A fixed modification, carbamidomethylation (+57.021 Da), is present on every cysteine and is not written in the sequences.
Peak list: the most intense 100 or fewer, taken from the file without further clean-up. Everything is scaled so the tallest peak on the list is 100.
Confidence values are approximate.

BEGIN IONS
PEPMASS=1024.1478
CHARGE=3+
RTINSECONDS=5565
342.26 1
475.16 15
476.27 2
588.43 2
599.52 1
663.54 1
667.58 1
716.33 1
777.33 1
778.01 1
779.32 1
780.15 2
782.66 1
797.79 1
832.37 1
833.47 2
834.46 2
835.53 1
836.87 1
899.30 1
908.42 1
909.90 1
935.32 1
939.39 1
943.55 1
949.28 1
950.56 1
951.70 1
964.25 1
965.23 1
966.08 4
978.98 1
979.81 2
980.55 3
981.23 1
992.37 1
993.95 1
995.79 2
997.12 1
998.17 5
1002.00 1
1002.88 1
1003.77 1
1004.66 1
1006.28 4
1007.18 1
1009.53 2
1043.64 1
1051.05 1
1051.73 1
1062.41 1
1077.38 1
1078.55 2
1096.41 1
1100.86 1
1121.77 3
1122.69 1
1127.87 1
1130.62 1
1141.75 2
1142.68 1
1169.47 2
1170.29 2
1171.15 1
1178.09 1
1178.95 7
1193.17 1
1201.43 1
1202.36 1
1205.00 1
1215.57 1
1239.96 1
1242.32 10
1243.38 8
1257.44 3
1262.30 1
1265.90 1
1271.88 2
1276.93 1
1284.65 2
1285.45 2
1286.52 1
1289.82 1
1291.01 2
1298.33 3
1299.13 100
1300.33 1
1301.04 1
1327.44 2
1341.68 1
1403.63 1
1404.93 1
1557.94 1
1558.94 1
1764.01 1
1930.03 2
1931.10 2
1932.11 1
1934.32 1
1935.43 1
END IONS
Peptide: YREVN[Deamidated]GLPIMESNYFDPSKIQLPEDD (prob. 40%)
Peak annotations: y4 at 475.16 | y4+i at 476.27 | y5 at 588.43 | b7 at 833.47 | b19^2 at 1121.77 | b21^2 at 1242.32 | b22^2 at 1299.13

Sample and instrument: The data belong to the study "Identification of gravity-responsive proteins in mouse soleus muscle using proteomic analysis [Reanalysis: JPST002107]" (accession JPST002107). Derived from Mus musculus. The digestion used trypsin. Instrument: LTQ Orbitrap Elite; fragmentation: CID. The fragment scans are low resolution (about ±0.5 m/z).